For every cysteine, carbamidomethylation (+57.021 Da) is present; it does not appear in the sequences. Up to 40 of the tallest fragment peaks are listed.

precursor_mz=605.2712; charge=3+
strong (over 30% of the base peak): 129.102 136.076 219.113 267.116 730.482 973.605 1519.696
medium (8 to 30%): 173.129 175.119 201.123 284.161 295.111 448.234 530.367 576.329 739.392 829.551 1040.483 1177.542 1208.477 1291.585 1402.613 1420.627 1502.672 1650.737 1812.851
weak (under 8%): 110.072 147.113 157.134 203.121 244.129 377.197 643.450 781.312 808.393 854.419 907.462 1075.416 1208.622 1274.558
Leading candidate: YMVENHGEDYKAMAR (very high, 99%)
Chemical formula: C77H116N22O25S2; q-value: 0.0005; Taxon: Mus musculus; Residues the ladder does not order: G7-E8, M13-A14
Annotation:
  110.072 imm(H)
  136.076 imm(Y)
  175.119 y_1
  267.116 a_2
  295.111 b_2
  377.197 y_3
  448.234 y_4
  576.329 y_5
  739.392 y_6
  854.419 y_7
  1040.483 y_9
  1075.416 b_9
  1177.542 y_10
  1274.558 y_11-17
  1291.585 y_11
  1402.613 y_12-18
  1420.627 y_12
  1502.672 y_13-17
  1519.696 y_13
  1650.737 y_14

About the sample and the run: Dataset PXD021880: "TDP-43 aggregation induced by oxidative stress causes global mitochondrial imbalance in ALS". The sample material stems from Mus musculus. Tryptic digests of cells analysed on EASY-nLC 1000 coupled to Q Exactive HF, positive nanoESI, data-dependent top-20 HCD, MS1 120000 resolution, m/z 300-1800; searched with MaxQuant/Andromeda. Protease: trypsin. Which instrument? Q Exactive HF. Where isotope peaks gave a fragment's charge, it was converted to its singly charged m/z.